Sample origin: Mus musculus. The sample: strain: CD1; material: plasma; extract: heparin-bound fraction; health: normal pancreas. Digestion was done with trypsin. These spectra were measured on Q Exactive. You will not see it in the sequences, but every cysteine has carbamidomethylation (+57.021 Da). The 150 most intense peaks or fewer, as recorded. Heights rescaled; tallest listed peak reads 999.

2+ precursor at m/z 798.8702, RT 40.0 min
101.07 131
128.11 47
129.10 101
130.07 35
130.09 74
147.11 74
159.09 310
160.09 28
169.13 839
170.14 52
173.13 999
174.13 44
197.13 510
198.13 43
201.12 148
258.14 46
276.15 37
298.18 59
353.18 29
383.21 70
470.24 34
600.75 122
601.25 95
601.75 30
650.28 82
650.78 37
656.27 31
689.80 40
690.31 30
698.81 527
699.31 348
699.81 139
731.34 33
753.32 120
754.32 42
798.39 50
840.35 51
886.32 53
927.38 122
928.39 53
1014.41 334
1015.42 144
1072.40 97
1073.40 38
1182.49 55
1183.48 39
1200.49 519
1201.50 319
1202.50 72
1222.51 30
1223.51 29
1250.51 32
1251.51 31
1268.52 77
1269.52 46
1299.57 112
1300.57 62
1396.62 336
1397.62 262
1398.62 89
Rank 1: TVPVWSSSPPTCEK + a sodium ion in place of a proton (+21.982 Da) (site open)
Assignment confidence: probable, 90%
Annotated peaks: 129.10 y(1)-H2O; 130.09 y(1)-NH3; 147.11 y(1); 159.09 Imm-W; 160.09 Imm-W+i; 169.13 internal VP-CO; 170.14 internal VP-CO+i; 173.13 a(2); 174.13 a(2)+i; 197.13 internal VP; 198.13 internal VP+i; 201.12 b(2); 298.18 b(3); 383.21 internal PVW; 470.24 internal PVWS; 600.75 y(10)(2+); 601.25 y(10)(2+)+i; 601.75 y(10)(2+)+2i; 650.28 y(11)(2+); 650.78 y(11)(2+)+i; 656.27 y(5); 689.80 y(12)-H2O(2+); 690.31 y(12)-H2O(2+)+i; 698.81 y(12)(2+); 699.31 y(12)(2+)+i; 699.81 y(12)(2+)+2i; 753.32 y(6); 754.32 y(6)+i; 840.35 y(7); 927.38 y(8); 928.39 y(8)+i; 1014.41 y(9); 1015.42 y(9)+i; 1182.49 y(10)-H2O; 1200.49 y(10); 1201.50 y(10)+i; 1202.50 y(10)+2i; 1299.57 y(11); 1300.57 y(11)+i; 1396.62 y(12); 1397.62 y(12)+i; 1398.62 y(12)+2i